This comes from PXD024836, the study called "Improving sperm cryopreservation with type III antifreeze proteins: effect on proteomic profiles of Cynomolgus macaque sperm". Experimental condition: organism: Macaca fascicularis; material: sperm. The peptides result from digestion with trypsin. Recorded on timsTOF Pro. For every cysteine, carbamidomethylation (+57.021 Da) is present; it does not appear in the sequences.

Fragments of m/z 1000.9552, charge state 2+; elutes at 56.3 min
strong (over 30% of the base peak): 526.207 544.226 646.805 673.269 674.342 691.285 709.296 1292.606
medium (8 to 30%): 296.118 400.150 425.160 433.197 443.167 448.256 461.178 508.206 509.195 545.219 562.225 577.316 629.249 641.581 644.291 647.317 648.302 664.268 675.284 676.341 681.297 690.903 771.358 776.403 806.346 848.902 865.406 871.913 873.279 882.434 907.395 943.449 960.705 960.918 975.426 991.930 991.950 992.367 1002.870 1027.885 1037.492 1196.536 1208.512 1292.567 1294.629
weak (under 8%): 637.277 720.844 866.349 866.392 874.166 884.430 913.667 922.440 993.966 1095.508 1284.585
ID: EETTTFPTGDFTPEIGMK (confidence 0.90)
PTMs: none
Formula: C88H133N19O32S
Mass error: -6.3 ppm
Matched intensity: 42%
Peptide ends: one end was not made by the enzyme
Labelled peaks: 443.167: b_4-H2O; 448.256: y_4; 461.178: b_4; 544.226: b_5-H2O; 562.225: b_5; 646.805: y_12 2+; 674.342: y_6; 681.297: a_6; 691.285: b_6-H2O; 709.296: b_6; 806.346: b_7; 871.913: y_16 2+; 907.395: b_8; 991.950: prec-H2O 2+; 1037.492: y_9; 1208.512: b_11-H2O; 1292.606: y_12